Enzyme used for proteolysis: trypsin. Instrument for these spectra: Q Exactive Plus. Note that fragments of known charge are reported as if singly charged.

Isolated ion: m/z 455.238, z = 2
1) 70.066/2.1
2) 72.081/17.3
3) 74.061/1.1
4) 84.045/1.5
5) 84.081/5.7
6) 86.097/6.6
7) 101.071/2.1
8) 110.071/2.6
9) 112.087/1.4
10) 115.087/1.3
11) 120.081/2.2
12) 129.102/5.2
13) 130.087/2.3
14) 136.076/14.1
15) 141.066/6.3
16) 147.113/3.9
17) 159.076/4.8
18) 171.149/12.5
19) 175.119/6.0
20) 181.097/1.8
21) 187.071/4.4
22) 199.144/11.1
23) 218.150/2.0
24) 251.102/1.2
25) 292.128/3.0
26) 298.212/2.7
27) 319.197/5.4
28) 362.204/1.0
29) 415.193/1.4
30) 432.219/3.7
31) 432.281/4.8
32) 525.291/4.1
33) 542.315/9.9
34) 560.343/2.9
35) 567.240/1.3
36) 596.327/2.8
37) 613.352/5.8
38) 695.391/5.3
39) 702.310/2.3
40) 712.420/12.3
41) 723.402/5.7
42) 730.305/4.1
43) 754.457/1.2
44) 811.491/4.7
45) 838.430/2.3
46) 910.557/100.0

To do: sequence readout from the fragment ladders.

The precursor at m/z 455.238, charge 2+, has a neutral mass of 908.461 Da.

y ions read from the C-terminal end; the starting point is water plus a proton (19.018):
y1 147.113: +128.095 = K
y2 218.150: +71.037 = A
y3 319.197: +101.047 = T
y4 432.281: +113.084 = L/I
y5 560.343: +128.062 = Q
y6 723.402: +163.059 = Y
y7 838.430: +115.028 = D
Spacing between the final y ion and MH+: 71.04 = A

ADYQITAK is the matched peptide, and its calculated mass is 908.460 Da. Caveat: nothing in these steps tells L from I.

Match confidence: 99%
Fragment matches: 74.06 -> imm T, 84.05 -> imm Q-NH3, 84.08 -> imm K-NH3, 86.10 -> imm L/I, 101.07 -> imm Q, 129.10 -> y1-H2O, 130.09 -> y1-NH3, 136.08 -> imm Y, 147.11 -> y1, 159.08 -> a2, 187.07 -> b2, 218.15 -> y2, 319.20 -> y3, 362.20 -> y6^2+, 432.28 -> y4, 560.34 -> y5, 723.40 -> y6, 838.43 -> y7